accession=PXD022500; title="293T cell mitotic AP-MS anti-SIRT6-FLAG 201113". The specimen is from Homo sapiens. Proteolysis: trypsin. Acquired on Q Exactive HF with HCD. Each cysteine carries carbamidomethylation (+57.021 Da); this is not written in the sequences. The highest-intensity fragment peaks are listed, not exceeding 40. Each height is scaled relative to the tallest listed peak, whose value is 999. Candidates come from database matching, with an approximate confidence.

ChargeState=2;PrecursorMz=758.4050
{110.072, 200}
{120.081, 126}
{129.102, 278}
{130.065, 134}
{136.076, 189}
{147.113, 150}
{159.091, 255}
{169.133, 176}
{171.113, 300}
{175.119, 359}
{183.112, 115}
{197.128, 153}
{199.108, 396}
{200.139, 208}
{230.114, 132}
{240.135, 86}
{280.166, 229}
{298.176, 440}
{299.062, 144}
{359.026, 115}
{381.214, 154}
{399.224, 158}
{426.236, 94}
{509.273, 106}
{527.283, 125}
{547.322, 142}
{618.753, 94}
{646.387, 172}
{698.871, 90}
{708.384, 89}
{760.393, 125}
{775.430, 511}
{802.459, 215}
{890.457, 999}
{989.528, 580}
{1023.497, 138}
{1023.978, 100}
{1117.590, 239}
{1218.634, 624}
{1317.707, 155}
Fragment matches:
y1+ +R 175.119
y5+ 547.322
y6+ +V 646.387
y7+ +E 775.430
y8+ +N[Deamidated] 890.457
y9+ +V 989.528
y10+ +Q 1117.590
y11+ +T 1218.634
y12+ +V 1317.707
b2+ +TP 199.108
b3+ +V 298.176
b4+ +T 399.224
b5+ +Q 527.283
y13-H2O++ 698.871
b3-H2O+ 280.166
b4-H2O+ 381.214
b5-H2O+ 509.273
a2+ 171.113
int(PV-CO) 169.133
int(PV) 197.128
int(TQ) 230.114
int(PVTQ) 426.236
Potential peptides:
* TPVTQVN[Deamidated]EVTGTLR (prob. 0.99)
Calculated monoisotopic mass: 1514.7940 Da
Precursor mass error: +0.9 ppm
Explained intensity: 70%
Backbone bonds with an ion: 9 of 13
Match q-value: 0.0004
Neutral mass: 1514.795 Da
Order taken from the database: T1-P2, T10-L13